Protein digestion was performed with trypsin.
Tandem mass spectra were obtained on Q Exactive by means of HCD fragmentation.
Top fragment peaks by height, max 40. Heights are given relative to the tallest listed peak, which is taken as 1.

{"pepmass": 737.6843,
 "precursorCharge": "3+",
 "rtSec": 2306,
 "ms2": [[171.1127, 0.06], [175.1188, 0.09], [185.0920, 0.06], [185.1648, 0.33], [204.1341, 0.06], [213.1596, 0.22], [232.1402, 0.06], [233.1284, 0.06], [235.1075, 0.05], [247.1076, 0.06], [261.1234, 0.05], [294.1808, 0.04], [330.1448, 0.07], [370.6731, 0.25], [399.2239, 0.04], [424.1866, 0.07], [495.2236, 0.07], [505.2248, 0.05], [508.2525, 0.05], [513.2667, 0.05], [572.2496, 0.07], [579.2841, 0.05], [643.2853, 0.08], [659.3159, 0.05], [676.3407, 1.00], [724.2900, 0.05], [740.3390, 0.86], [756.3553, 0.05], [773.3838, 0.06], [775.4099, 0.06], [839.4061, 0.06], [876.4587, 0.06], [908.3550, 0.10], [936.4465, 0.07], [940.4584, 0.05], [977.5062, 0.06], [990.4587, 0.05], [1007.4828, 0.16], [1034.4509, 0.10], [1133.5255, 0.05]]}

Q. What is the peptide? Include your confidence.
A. IVADNPYYAYTTVPASM[+15.9949]YR
Est. probability: 99%

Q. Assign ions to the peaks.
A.
y(6)-CH4SO: 676.3407
y(6): 740.3390
a(2): 185.1648
y(6)++: 370.6731
b(2): 213.1596
b(9): 1007.4828
y(1): 175.1188
y(5): 643.2853
y(4): 572.2496
internal PYY: 424.1866
b(8): 936.4465
internal PYYA: 495.2236
y(8)-CH4SO: 876.4587
internal PY-CO: 233.1284
b(7): 773.3838
y(7): 839.4061
y(9)-CH4SO: 977.5062
y(7)-CH4SO: 775.4099
internal VA: 171.1127
y(5)-CH4SO: 579.2841
y(8): 940.4584
internal PY: 261.1234
y(4)-CH4SO: 508.2525
b(5): 513.2667
b(7)-NH3: 756.3553
b(9)-NH3: 990.4587
internal YA: 235.1075
b(4): 399.2239

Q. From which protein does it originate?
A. Exported protein (VSAL_I0356, B6EL36), residues 227 to 245.

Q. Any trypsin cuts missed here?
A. The peptide contains none.